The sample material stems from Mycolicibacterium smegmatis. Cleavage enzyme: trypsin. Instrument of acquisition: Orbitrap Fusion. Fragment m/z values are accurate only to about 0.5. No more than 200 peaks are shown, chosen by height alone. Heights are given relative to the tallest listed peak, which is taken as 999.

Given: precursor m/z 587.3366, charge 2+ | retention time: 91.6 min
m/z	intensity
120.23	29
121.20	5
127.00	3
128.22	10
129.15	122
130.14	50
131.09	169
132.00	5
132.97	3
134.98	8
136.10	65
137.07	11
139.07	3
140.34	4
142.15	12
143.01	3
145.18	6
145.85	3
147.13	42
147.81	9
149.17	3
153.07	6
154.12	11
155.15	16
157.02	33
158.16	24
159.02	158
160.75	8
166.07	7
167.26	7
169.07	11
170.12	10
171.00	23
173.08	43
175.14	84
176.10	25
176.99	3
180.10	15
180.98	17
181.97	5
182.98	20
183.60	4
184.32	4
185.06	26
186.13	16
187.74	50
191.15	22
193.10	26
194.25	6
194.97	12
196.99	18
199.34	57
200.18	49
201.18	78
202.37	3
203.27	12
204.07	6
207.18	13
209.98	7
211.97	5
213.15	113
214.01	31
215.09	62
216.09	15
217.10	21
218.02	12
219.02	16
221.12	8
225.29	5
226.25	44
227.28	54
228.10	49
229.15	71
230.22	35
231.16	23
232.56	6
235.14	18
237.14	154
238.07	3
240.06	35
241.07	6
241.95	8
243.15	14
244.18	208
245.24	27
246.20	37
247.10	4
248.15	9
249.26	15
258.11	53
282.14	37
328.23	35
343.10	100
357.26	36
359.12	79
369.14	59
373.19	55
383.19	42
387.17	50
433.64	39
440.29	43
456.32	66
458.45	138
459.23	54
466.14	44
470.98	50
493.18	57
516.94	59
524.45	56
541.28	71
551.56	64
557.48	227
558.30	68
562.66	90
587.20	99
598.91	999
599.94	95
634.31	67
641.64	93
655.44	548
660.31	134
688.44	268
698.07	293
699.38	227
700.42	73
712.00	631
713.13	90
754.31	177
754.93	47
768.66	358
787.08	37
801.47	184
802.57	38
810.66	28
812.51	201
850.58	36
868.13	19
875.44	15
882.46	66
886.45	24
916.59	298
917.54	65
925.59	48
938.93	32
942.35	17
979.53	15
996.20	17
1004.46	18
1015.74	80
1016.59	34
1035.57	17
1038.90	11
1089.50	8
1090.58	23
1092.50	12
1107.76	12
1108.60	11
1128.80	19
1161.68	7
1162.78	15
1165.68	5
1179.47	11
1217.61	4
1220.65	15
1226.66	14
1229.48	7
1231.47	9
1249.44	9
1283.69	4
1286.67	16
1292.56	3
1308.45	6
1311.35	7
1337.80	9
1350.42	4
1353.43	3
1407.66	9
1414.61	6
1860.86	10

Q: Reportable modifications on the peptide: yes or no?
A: Negative.

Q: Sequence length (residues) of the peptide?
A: 11 residues in total.

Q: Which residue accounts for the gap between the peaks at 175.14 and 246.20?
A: Gap of 71.06 observed, consistent with residue mass 71.04 for alanine (A).

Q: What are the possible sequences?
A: SAVDLMVVLAR
How sure: confident, 99%

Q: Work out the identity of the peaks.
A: 131.09: a2 | 159.02: b2 | 175.14: y1 | 229.15: y2-NH3 | 240.06: b3-H2O | 246.20: y2 | 258.11: b3 | 359.12: y3 | 373.19: b4 | 440.29: y4-H2O | 458.45: y4 | 557.48: y5 | 558.30: y5 13C | 688.44: y6 | 801.47: y7 | 802.57: y7 13C | 916.59: y8 | 917.54: y8 13C | 1015.74: y9 | 1016.59: y9 13C